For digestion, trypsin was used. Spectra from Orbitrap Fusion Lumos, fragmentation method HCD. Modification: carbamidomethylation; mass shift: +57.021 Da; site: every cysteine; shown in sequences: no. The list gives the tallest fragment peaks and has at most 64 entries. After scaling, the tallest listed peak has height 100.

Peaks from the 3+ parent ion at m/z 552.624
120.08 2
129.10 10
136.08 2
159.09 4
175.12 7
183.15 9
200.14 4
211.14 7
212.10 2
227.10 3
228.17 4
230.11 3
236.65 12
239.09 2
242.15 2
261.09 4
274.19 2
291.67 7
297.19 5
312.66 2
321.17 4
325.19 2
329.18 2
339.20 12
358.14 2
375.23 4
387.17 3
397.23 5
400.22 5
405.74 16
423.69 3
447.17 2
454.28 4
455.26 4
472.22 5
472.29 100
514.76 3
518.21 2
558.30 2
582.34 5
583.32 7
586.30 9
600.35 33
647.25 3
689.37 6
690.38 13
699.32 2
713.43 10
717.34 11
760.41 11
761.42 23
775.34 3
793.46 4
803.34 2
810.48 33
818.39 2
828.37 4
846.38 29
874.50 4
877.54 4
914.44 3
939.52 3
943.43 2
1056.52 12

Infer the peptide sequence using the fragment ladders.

The 3+ precursor ion, m/z 552.624, has neutral mass 1654.850 Da.

y ladder, read from the C-terminal end, beginning with water plus a proton (19.018):
y1 175.12: +156.10 = R
y2 274.19: +99.07 = V
y3 375.23: +101.04 = T
y4 472.29: +97.06 = P
y5 600.35: +128.06 = Q
y6 713.43: +113.08 = L/I
y7 810.48: +97.05 = P
y8 939.52: +129.04 = E
End of the y ladder to MH+: 716.34 = a gap of unknown composition

b series read N-terminus first; origin at a proton (1.007):
b2 200.14: +199.13 = a gap consistent with A + K
b3 329.18: +129.04 = E
b4 400.22: +71.04 = A
b5 586.30: +186.08 = W
b6 717.34: +131.04 = M
b7 846.38: +129.04 = E
b8 943.43: +97.05 = P
b9 1056.52: +113.09 = L/I

These singly charged ions give only part of the sequence: {199.13}EAWMEPLQPTVR. L is written for L/I.

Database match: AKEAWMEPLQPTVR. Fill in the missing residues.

- AK: calculated 199.132, observed 199.13
Its calculated mass is 1654.850 Da, and the precursor gives 1654.850.

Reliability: high, 99%
Fragment matches: 159.09 is immonium W | 175.12 is y1 | 183.15 is PL-CO internal | 200.14 is b2 | 211.14 is PL internal | 227.10 is EP internal | 236.65 is y4 2+ | 242.15 is LQ internal | 261.09 is ME internal | 274.19 is y2 | 291.67 is y5-H2O 2+ | 329.18 is b3 | 339.20 is PLQ internal | 358.14 is MEP internal | 375.23 is y3 | 387.17 is EAW internal | 397.23 is y7-NH3 2+ | 400.22 is b4 | 405.74 is y7 2+ | 423.69 is b7 2+ | 447.17 is WME internal | 454.28 is y4-H2O | 455.26 is y4-NH3 | 472.22 is b8 2+ | 472.29 is y4 | 518.21 is EAWM internal | 558.30 is a5 | 582.34 is y5-H2O | 583.32 is y5-NH3 | 586.30 is b5 | 600.35 is y5 | 713.43 is y6 | 717.34 is b6 | 793.46 is y7-NH3 | 810.48 is y7 | 818.39 is a7 | 828.37 is b7-H2O | 846.38 is b7 | 939.52 is y8 | 943.43 is b8 | 1056.52 is b9